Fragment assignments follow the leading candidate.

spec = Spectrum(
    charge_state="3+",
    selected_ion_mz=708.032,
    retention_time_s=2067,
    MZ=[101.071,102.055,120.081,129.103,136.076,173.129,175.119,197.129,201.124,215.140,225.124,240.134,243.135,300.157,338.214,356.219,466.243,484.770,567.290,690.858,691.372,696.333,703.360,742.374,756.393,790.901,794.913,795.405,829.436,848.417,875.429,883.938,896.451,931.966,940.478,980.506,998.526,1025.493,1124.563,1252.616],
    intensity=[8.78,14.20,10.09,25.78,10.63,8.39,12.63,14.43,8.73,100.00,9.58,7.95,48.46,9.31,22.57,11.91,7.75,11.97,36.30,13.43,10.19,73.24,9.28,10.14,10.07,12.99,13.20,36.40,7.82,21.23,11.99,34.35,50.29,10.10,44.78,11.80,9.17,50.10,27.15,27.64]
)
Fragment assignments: 175.119 y1 | 466.243 y3 | 567.290 y4 | 696.333 y5 | 795.405 y6 | 896.451 y7 | 1025.493 y8 | 1124.563 y9 | 1252.616 y10 | 690.858 y11++ | 790.901 y13++ | 848.417 y14++ | 883.938 y15++ | 940.478 y16++ | 243.135 b2 | 356.219 b3 | 998.526 b9 | 875.429 y15-NH3++ | 931.966 y16-NH3++ | 225.124 b2-H2O | 980.506 b9-H2O | 102.055 a1 | 215.140 a2 | 173.129 int TV-CO | 201.124 int TV | 300.157 int LAD | 101.071 Imm-Q | 136.076 Imm-Y
Top hit: EILADAEKQVETVETQYR - 99%
Formula: C91H148N24O34 | Theoretical neutral mass: 2121.0590 Da | Bond coverage: 14 of 17 | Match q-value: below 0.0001 | Source protein: DNA-directed RNA polymerase subunit beta' (rpoC, A0A1M6LZ86) | Neutral mass: 2121.074 Da

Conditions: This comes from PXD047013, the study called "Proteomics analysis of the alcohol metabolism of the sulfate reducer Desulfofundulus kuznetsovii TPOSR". Sample source (organism): Desulfofundulus sp. TPOSR. Conditions of this sample: strain: TPOSR (DSM 110707); genome: GCF_011393055.1; material: cells; treatment: lactate (20 mM) as electron donor; time: mid-exponential phase. Digestion of the proteins employed trypsin. The mass spectrometer used was Orbitrap Exploris 480, with HCD as the fragmentation method.